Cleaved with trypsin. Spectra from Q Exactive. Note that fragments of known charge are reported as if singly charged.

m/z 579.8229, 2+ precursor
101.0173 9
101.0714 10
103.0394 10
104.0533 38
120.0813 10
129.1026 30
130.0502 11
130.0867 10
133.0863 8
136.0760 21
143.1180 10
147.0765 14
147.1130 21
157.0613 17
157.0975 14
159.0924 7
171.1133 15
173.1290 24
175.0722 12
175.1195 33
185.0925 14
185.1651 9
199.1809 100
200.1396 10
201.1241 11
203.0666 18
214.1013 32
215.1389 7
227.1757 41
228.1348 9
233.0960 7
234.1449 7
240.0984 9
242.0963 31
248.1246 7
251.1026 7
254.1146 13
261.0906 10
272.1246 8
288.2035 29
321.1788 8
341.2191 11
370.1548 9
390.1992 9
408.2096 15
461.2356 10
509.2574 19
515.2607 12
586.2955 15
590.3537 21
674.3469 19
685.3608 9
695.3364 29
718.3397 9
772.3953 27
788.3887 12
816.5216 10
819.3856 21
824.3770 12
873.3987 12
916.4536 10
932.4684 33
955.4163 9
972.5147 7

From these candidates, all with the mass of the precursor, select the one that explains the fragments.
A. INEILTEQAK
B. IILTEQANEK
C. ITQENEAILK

(B)
b and y ions with a match: 2 for A, 7 for B and 2 for C.

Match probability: 0.99
Fragment matches: 199.1809 = a2+, 227.1757 = b2+, 932.4684 = y8+, 129.1026 = y1-H2O+, 819.3856 = y7+, 147.1130 = y1+, 101.0714 = immonium Q, 461.2356 = y4+, 130.0867 = y1-NH3+, 390.1992 = y3+, 718.3397 = y6+